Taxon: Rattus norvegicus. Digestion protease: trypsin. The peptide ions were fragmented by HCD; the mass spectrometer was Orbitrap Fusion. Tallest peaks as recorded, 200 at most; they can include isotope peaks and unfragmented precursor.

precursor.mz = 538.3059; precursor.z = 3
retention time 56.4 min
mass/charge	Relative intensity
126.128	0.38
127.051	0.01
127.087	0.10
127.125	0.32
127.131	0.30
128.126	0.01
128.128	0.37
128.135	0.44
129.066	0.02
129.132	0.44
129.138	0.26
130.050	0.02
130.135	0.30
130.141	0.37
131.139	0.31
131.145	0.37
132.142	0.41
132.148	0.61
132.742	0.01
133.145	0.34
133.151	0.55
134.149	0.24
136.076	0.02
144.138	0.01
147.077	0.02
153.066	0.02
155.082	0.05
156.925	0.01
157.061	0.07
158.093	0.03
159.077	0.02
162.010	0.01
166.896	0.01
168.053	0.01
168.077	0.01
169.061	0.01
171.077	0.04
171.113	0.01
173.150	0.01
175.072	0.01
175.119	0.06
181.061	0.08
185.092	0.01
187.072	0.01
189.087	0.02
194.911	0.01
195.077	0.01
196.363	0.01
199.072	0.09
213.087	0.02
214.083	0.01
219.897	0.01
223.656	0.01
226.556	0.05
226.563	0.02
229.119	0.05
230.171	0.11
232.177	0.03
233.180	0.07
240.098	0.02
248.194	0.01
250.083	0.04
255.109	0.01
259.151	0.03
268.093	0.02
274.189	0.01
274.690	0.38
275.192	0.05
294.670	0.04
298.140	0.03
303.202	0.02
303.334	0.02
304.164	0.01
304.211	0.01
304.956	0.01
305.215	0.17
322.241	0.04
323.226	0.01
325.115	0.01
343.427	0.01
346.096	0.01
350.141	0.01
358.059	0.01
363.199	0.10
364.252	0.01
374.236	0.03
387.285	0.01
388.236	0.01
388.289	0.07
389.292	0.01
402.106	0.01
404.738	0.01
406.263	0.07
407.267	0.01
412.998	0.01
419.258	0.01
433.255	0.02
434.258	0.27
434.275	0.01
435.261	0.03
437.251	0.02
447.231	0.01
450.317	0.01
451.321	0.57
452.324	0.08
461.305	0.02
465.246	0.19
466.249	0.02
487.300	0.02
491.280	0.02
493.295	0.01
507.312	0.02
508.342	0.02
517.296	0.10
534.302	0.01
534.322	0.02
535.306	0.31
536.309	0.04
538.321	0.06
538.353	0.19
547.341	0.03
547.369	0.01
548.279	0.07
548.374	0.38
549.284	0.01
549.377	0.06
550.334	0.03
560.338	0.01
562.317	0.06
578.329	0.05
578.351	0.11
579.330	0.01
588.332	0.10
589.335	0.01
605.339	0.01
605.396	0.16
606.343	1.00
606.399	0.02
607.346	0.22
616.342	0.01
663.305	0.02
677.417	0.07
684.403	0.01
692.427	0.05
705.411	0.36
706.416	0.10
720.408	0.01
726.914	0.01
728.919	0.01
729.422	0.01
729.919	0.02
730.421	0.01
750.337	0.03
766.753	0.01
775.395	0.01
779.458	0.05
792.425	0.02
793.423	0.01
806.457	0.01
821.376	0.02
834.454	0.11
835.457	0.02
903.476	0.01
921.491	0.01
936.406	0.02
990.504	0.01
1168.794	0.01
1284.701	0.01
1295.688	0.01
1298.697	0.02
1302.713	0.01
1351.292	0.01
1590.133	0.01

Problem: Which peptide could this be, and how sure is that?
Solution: [TMTpro]-ETAVESSGPK[TMTpro]
Confidence: 99%

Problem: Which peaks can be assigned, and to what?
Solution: reporter ion (126.128); int(GP-CO) (127.087); reporter ion (127.125); reporter ion (127.131); reporter ion (128.126); reporter ion (128.128); reporter ion (128.135); reporter ion (129.132); reporter ion (129.138); reporter ion (130.135); reporter ion (130.141); reporter ion (131.139); reporter ion (131.145); reporter ion (132.142); reporter ion (132.148); reporter ion (133.145); reporter ion (133.151); reporter ion (134.149); int(SS-CO) (147.077); int(GP) (155.082); int(SS-H2O) (157.061); int(AV) (171.113); int(SS) (175.072); int(VE) (229.119); y2^2 (274.690); y2^2 isotope (275.192); y3^2 (303.202); intact tag (305.215); a1 (406.263); a1 isotope (407.267); b1 (434.258); b1 isotope (435.261); y1 (451.321); y1 isotope (452.324); a2 (507.312); b2-H2O (517.296); b2 (535.306); b2 isotope (536.309); y2 (548.374); y2 isotope (549.377); a3 (578.351); b3-H2O (588.332); b3-H2O isotope (589.335); y3 (605.396); b3 (606.343); y3 isotope (606.399); b3 isotope (607.346); a4 (677.417); y4 (692.427); b4 (705.411); b4 isotope (706.416); y5 (779.458); a5 (806.457); b5 (834.454); b5 isotope (835.457); b6-H2O (903.476); b6 (921.491); b7-H2O (990.504)

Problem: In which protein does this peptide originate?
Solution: Spectrin alpha chain, erythrocytic 1 (Spta1, D4A678), residues 6 to 15.